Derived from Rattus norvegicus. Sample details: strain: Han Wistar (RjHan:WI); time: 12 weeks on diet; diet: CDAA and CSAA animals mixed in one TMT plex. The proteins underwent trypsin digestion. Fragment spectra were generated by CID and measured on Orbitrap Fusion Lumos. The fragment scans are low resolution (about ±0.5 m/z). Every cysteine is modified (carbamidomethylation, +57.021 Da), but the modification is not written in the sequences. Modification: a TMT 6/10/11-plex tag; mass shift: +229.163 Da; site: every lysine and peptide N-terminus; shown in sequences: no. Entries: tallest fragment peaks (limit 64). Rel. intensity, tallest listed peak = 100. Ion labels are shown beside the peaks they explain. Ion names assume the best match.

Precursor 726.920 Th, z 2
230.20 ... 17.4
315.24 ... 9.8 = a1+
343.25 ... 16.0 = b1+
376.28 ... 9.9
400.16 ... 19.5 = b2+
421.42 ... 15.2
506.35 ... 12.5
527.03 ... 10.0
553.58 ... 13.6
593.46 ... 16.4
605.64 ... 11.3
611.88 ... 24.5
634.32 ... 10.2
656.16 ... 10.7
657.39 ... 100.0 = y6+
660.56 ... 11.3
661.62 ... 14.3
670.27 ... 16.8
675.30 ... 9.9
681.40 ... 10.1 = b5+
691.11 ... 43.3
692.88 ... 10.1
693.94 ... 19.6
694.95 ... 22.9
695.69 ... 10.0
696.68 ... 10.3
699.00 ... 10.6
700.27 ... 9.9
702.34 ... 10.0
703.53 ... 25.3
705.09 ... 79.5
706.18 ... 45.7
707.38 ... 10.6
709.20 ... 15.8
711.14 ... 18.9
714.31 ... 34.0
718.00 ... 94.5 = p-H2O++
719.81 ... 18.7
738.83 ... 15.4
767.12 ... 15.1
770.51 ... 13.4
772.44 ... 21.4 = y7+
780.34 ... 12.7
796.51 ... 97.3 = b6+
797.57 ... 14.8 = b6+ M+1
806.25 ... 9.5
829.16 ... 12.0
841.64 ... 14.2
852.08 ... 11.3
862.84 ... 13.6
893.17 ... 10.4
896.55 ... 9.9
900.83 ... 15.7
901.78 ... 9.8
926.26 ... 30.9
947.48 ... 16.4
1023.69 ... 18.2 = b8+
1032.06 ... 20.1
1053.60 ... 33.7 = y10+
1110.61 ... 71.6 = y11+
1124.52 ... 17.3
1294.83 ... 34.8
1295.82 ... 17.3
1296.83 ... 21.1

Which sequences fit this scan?
LGPALDLNTPGR
ID confidence: high, 99%
Not ruled out: none

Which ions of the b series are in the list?
b1, b2, b5, b6 and b8.